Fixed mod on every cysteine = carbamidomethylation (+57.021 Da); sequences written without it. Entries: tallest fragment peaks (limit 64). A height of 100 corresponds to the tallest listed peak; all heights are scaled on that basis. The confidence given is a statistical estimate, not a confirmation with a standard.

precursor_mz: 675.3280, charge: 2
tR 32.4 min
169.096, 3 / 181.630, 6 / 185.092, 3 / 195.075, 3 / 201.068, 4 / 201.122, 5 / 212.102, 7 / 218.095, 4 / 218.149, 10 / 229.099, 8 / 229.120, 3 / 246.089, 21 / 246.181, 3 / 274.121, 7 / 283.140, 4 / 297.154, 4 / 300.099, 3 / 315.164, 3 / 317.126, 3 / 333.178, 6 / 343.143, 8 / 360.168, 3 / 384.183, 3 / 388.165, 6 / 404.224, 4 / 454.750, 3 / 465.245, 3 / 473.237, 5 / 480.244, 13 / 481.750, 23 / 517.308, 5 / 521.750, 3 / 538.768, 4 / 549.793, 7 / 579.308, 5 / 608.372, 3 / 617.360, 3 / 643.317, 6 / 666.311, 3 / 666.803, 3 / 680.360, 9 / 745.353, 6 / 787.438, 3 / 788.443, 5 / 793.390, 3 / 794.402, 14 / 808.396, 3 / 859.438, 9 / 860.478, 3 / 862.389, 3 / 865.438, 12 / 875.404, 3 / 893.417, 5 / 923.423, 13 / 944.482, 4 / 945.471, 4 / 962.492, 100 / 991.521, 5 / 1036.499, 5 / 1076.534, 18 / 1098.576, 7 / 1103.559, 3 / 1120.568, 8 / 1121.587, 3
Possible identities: {"AAMNPANTVFDAK": 0.99}
PTMs: none | Molecular formula: C58H92N16O19S | Theoretical neutral mass: 1348.6445 Da | Matched intensity: 64% | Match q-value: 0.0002 | Protein: Heat shock protein SSA2 (SSA2, P10592) | Location: 57-69 | Species: Saccharomyces cerevisiae | Precursor neutral mass: 1348.641 Da | Termini: one end was not made by the enzyme | Order taken from the database: A1-M3, A12-K13
Assignments:
y9+: 962.492
y9++: 481.750
int MN: 246.089
y10+: 1076.534
y7+: 794.402
y4+: 480.244
y8+: 865.438
y2+: 218.149
y6+: 680.360
int MNP: 343.143
b3+: 274.121
int NP: 212.102
y3+: 333.178
b4+: 388.165
y2-NH3+: 201.122
y9-NH3++: 473.237
y5+: 579.308
int NPA: 283.140
y9-H2O+: 944.482
y10++: 538.768
int MN-CO: 218.095
y9-NH3+: 945.471
int PA: 169.096
int AMN: 317.126
a4+: 360.168
y3-H2O+: 315.164

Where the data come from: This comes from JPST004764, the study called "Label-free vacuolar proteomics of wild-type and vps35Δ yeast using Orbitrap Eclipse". The sample was sourced from Saccharomyces cerevisiae. Experimental condition: strain: BY4741; material: isolated vacuoles; genotype: vps35 deletion; time: stationary phase. Enzyme: trypsin. How were the spectra acquired? On Orbitrap Eclipse, using HCD.